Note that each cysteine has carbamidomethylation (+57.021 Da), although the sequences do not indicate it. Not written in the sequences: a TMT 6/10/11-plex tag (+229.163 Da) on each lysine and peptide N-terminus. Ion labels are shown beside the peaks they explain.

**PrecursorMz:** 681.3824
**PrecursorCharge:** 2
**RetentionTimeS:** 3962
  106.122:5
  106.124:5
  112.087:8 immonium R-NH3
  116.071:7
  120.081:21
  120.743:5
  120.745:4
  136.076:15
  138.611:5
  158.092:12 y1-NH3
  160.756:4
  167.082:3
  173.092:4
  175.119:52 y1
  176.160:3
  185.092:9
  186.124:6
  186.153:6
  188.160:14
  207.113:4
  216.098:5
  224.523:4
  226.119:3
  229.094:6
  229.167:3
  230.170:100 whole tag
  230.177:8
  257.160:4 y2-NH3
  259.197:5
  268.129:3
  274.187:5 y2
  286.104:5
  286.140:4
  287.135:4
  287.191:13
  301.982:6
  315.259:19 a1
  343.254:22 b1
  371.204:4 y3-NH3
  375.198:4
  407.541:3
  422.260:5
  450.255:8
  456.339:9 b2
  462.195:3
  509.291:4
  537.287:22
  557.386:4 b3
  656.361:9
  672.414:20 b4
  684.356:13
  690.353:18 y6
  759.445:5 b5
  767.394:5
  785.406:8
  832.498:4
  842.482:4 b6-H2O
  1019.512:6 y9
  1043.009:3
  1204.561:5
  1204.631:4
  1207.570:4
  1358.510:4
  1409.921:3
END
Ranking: {"ILTDSTNNVR": "firm"}
Modifications: only the fixed ones
Molecular formula: C54[13C]4H101N16[15N]O20
Calculated mass: 1360.7513 Da
Intensity explained: 49%
Bond coverage: 7 of 9
Order taken from the database: T6-N8

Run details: Sample origin: Drosophila melanogaster. Experimental condition: material: whole embryos; time: 3-5 h after egg laying (post-MZT); extract: iPOND streptavidin pull-down of EdU-labelled nascent chromatin; multiplexed conditions: EdU pulse and thymidine chase replicates. Digestion protease: trypsin. Fragment ions were generated by HCD.